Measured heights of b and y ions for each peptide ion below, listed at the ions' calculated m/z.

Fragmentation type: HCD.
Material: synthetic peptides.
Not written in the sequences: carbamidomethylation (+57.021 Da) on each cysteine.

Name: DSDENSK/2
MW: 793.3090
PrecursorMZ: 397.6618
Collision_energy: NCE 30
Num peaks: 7
147.113 68 y1
203.066 34 b2
234.145 33 y2
348.188 36 y3
477.230 41 y4
592.257 100 y5
679.289 25 y6

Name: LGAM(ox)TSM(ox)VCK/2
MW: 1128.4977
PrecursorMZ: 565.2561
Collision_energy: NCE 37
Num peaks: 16
147.113 28 y1
171.113 100 b2
242.150 54 b3
307.143 97 y2
320.643 2 y5^2
389.185 10 b4
406.212 39 y3
444.685 8 y7^2
480.203 3 y8^2
508.714 1 y9^2
553.247 21 y4
640.279 54 y5
741.327 84 y6
823.369 1 b8
959.399 6 y8
1016.421 28 y9

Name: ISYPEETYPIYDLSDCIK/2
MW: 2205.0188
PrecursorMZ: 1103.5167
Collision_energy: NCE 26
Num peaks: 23
147.113 1 y1
201.123 1 b2
364.187 1 b3
420.228 3 y3
535.254 2 y4
590.282 2 b5
622.286 5 y5
719.325 3 b6
735.371 5 y6
820.372 5 b7
850.398 6 y7
921.927 100 y15^2
983.436 8 b8
1003.459 41 y16^2
1013.461 9 y8
1046.975 2 y17^2
1126.545 2 y9
1193.573 2 b10
1223.598 69 y10
1386.661 15 y11
1487.709 9 y12
1616.751 3 y13
1842.847 3 y15

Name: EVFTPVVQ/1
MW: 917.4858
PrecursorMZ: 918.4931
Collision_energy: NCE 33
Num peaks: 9
147.076 10 y1
229.118 25 b2
246.145 63 y2
376.187 18 b3
442.266 100 y4
477.234 20 b4
543.314 12 y5
574.287 6 b5
673.356 6 b6

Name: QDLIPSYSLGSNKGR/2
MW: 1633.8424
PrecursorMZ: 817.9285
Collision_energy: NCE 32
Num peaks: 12
175.119 3 y1
244.093 21 b2
357.177 53 b3
470.261 5 b4
583.302 19 y11^2
618.332 4 y6
639.844 2 y12^2
817.409 67 b7
981.511 3 y9
1068.543 4 y10
1165.596 100 y11
1278.680 5 y12

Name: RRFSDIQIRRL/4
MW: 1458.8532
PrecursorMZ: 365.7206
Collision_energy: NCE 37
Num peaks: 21
132.102 3 y1
157.108 8 b2^2
230.643 3 b3^2
274.159 6 b4^2
279.198 1 y4^2
288.203 7 y2
305.191 3 y7^3
313.210 2 b2
331.672 100 b5^2
343.227 31 y5^2
388.214 7 b6^2
391.560 2 b9^3
399.769 21 y6^2
435.258 3 y10^3
444.304 1 y3
452.243 7 b7^2
457.283 7 y7^2
500.799 8 y8^2
574.333 3 y9^2
652.383 5 y10^2
685.447 1 y5

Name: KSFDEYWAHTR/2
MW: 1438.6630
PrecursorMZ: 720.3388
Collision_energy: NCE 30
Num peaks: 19
175.119 34 y1
216.134 19 b2
276.167 32 y2
363.203 8 b3
413.226 34 y3
478.230 31 b4
484.263 56 y4
607.272 10 b5
612.775 19 y9^2
656.291 24 y10^2
670.342 71 y5
770.336 10 b6
833.405 79 y6
956.415 11 b7
962.448 71 y7
1027.452 6 b8
1077.475 66 y8
1224.543 77 y9
1311.575 100 y10

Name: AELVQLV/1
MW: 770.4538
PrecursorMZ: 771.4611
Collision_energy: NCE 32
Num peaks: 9
118.086 12 y1
201.087 47 b2
231.170 4 y2
314.171 100 b3
359.229 10 y3
413.239 29 b4
458.297 2 y4
541.298 14 b5
654.382 9 b6

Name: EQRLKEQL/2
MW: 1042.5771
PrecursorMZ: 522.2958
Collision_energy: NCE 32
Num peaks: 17
132.102 18 y1
258.108 25 b2
260.160 25 y2
328.198 4 b5^2
389.203 6 y3
392.719 40 b6^2
393.745 2 y6^2
414.210 36 b3
456.749 99 b7^2
457.775 52 y7^2
517.298 15 y4
527.294 40 b4
630.382 7 y5
655.389 100 b5
784.431 69 b6
786.483 13 y6
912.490 8 b7

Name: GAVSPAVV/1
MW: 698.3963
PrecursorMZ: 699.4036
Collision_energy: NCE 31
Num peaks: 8
217.155 26 y2
228.134 22 b3
315.166 28 b4
385.245 100 y4
412.219 14 b5
472.277 18 y5
483.256 32 b6
582.325 27 b7

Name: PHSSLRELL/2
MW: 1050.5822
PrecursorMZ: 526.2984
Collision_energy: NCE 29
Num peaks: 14
132.102 18 y1
235.119 63 b2
245.186 3 y2
322.151 5 b3
404.209 5 b7^2
460.751 14 b8^2
477.772 67 y8^2
522.267 13 b5
643.414 3 y5
678.368 3 b6
730.446 18 y6
807.411 5 b7
817.478 100 y7
954.537 16 y8